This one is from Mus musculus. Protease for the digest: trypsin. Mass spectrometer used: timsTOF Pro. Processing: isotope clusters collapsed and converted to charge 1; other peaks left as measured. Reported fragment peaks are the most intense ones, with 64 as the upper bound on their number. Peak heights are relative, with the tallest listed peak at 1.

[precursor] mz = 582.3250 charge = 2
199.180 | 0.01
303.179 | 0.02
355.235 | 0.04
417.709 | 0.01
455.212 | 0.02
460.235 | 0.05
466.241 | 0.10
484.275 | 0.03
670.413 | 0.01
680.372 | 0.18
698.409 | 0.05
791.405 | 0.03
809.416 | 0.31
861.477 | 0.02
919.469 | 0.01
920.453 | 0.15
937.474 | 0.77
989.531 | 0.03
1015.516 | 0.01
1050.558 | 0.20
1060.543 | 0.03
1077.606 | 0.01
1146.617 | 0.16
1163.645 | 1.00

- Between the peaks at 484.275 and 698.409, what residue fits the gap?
  Observed difference: 214.134. Matching residue: lysine (K) with hydroxyisobutyrylation. Residue mass: 214.132.

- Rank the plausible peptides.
  LLQEK(hib)YQR (very likely)

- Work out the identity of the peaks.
  303.179: y2; 466.241: y3; 680.372: y4; 809.416: y5; 937.474: y6; 1050.558: y7; 355.235: b3; 484.275: b4; 698.409: b5; 861.477: b6; 989.531: b7; 791.405: y5-18; 919.469: y6-18; 920.453: y6-17; 460.235: y6-18^2; 199.180: a2; 670.413: a5; 1163.645: parent

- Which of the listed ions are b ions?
  b3, b4, b5, b6 and b7.

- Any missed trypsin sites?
  No missed cleavages.